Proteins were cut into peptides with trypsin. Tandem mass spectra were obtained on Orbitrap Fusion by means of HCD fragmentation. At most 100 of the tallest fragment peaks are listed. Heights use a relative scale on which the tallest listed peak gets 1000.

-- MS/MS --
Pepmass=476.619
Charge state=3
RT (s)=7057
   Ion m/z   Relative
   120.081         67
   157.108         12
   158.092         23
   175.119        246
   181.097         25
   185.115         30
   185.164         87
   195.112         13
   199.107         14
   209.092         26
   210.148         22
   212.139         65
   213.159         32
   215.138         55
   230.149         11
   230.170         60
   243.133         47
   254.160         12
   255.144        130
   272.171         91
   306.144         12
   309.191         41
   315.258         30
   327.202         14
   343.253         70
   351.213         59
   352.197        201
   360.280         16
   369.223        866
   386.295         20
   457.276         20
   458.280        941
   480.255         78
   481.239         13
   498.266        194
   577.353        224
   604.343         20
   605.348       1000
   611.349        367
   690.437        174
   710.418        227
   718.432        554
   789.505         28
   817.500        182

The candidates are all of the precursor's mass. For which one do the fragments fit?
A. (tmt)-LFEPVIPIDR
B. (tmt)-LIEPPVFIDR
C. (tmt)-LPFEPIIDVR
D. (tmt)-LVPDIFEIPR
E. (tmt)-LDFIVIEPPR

Choice E, (tmt)-LDFIVIEPPR.

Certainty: 99%
Peak labels: b3 at 605.35, b2 at 458.28, y3 at 369.22, b4 at 718.43, y5 at 611.35, y1 at 175.12, y6 at 710.42, a3 at 577.35, y3-17 at 352.20, y4 at 498.27, b5 at 817.50, a4 at 690.44, y2-17 at 255.14, y2 at 272.17, internal-IV-28 at 185.16, y4-18 at 480.26, b1 at 343.25, immonium F at 120.08, intact tag at 230.17, y3-18 at 351.21, internal-IE-28 at 215.14, internal-IE at 243.13, internal-IV at 213.16, y3(2+) at 185.12, a1 at 315.26, a5 at 789.51, y1-17 at 158.09, y4-17 at 481.24, internal-PP at 195.11, y1-18 at 157.11, y2-18 at 254.16